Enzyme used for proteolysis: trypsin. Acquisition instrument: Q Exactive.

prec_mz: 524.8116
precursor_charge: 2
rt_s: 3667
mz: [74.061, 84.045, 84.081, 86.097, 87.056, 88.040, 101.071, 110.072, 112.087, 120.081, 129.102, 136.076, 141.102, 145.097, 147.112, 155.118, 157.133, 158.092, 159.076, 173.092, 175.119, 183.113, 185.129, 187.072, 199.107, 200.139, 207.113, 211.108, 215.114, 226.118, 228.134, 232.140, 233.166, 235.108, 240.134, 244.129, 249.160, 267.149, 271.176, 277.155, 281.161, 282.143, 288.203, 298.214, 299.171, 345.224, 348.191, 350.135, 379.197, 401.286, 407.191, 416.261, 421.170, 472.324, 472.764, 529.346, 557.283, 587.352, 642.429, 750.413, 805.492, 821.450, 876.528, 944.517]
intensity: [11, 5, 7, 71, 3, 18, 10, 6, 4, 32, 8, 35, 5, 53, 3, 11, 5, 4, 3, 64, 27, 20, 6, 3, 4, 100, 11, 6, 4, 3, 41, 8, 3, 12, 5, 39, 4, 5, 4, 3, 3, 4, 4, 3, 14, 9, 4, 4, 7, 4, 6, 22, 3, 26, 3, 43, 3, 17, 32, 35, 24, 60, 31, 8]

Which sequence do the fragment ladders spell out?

A neutral mass of 1047.609 Da follows from the precursor at m/z 524.8116 with charge 2+.

y ladder (C-terminus first), start = water + proton (19.018):
y1 175.119: +156.101 = R
y2 232.140: +57.021 = G
y3 345.224: +113.084 = L/I
y4 416.261: +71.037 = A
y5 529.346: +113.085 = L/I
y6 642.429: +113.083 = L/I
y7 805.492: +163.063 = Y
y8 876.528: +71.036 = A
Beyond the last y ion, up to the whole peptide (MH+): 172.09 = possibly A + T (order not shown)

b-ion ladder, read starting at the N-terminus, from a single proton (1.007):
b2 173.092: +172.085 = possibly A + T (order not shown)
b3 244.129: +71.037 = A
b4 407.191: +163.062 = Y

The steps fix <172.085>AYLLALGR, where a mass stands for residues that they leave open. L is written for L/I.

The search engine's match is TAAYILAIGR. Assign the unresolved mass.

172.085 Da is TA, whose residues add up to 172.085.
Whole peptide: calculated 1047.608 Da, measured 1047.609.

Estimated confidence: 99%
Marked peaks:
a1	74.061
Imm-L/I	86.097
Imm-R-NH3	112.087
Imm-Y	136.076
a2	145.097
internal-LA-CO	157.133
y1-NH3	158.092
b2	173.092
y1	175.119
internal-LA	185.129
internal-AY-CO	207.113
y2-NH3	215.114
b3-H2O	226.118
y2	232.140
internal-AY	235.108
b3	244.129
internal-YI-CO	249.160
internal-YI	277.155
internal-ILA	298.214
y3	345.224
internal-AYI	348.191
a4	379.197
b4	407.191
y4	416.261
y5	529.346
y6	642.429
y7	805.492
y8	876.528
Probably mixed in: NLAYDALLR/2 at m/z 524.79, with b2 228.134, y2 288.203, b3 299.171, y3 401.286, y4 472.324, y5 587.352, y6 750.413, y7 821.450